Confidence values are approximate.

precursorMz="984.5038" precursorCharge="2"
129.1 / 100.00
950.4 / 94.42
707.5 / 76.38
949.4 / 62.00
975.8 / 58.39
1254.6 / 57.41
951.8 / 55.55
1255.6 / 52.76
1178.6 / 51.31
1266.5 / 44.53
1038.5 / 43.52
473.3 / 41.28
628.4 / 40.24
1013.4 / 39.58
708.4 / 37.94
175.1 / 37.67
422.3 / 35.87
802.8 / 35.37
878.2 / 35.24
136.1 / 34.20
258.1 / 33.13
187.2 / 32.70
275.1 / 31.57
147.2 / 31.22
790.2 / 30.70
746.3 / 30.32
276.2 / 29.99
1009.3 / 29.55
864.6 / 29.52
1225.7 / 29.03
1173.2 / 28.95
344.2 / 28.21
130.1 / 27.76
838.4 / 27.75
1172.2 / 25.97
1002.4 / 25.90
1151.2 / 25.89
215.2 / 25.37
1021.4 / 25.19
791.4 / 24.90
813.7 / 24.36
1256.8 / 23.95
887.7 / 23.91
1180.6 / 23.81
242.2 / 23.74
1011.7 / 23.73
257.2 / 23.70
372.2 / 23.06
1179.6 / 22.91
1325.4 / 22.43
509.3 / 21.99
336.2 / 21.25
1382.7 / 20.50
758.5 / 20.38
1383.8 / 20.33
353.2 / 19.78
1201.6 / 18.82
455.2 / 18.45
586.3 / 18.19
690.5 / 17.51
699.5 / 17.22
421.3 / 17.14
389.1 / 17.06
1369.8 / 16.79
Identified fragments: 147.2 is y1; 275.1 is y2; 422.3 is y3; 509.3 is y4; 707.5 is y6; 838.4 is y7; 1038.5 is y9; 1254.6 is y11; 1382.7 is y12; 215.2 is b2; 344.2 is b3; 473.3 is b4; 586.3 is b5; 129.1 is y1-H2O; 257.2 is y2-H2O; 690.5 is y6-NH3; 455.2 is b4-H2O; 187.2 is a2; 975.8 is precursor-H2O++; 708.4 is y6 iso1; 1255.6 is y11 iso1; 1383.8 is y12 iso1
Possible identities: {"TLEELKSELSMPTSFQK": 0.99}
Formula: C86H142N20O30S
Error: +0.5 ppm
Matched intensity: 39%
Cleavages seen: 12 of 16
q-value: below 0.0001
From protein: Pericentrin (Pcnt, P48725)
Protein positions: 2580-2596
Organism: Mus musculus
Neutral mass: 1966.993 Da
Order not shown by the fragments: T1-L2, S7-E8, L9-S10, P12-T13

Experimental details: Material from Mus musculus was analysed. The sample: strain: TX1072 female embryonic stem cell line or derived clone; material: embryonic stem cell nuclear extract; extract: anti-FLAG immunoprecipitation, on-bead digest. Proteins were digested with trypsin. The mass spectrometer used was Orbitrap Fusion, with HCD as the fragmentation method. Low-resolution MS/MS; allow 0.5 m/z on fragment masses.